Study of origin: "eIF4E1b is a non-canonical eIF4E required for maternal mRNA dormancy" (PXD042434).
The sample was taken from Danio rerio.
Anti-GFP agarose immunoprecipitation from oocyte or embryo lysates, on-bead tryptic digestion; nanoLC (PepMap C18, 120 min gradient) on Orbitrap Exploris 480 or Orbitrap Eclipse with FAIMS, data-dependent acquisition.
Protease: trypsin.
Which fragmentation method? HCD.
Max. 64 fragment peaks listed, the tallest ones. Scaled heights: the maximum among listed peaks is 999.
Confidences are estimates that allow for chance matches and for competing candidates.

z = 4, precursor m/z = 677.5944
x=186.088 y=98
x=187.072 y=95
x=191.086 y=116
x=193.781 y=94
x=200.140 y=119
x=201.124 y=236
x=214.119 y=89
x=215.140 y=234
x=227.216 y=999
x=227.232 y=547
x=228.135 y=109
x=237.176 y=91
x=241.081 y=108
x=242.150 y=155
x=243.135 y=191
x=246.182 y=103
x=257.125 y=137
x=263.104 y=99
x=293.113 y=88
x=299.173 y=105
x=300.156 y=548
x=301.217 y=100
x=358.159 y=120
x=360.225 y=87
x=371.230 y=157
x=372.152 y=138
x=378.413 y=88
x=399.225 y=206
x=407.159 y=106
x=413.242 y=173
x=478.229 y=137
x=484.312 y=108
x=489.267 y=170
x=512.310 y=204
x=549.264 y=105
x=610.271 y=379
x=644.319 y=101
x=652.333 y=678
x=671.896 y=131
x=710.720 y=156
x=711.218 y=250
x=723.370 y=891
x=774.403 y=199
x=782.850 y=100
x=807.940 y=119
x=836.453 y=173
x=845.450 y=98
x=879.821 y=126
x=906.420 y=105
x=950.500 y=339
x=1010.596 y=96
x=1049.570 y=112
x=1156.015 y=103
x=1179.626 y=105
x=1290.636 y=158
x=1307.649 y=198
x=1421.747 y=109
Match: VAEVLFDAADANAIEEVNLAYENVK (99%)
Molecular formula: C120H187N29O42 | Monoisotopic mass: 2706.3388 Da | Share of listed intensity explained: 47% | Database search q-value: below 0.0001 | Taxon: Danio rerio | Neutral mass: 2706.348 Da
Assignments:
| m/z | ion |
|---|---|
| 246.182 | y2 |
| 360.225 | y3 |
| 489.267 | y4 |
| 652.333 | y5 |
| 723.370 | y6 |
| 836.453 | y7 |
| 950.500 | y8 |
| 1049.570 | y9 |
| 1307.649 | y11 |
| 300.156 | b3 |
| 399.225 | b4 |
| 512.310 | b5 |
| 774.403 | b7 |
| 845.450 | b8 |
| 1290.636 | y11-NH3 |
| 371.230 | a4 |
| 484.312 | a5 |
| 257.125 | int(ANA) |
| 299.173 | int(NAI) |
| 358.159 | int(EEV) |
| 372.152 | int(ADAN) |
| 407.159 | int(YEN) |
| 413.242 | int(AEVL) |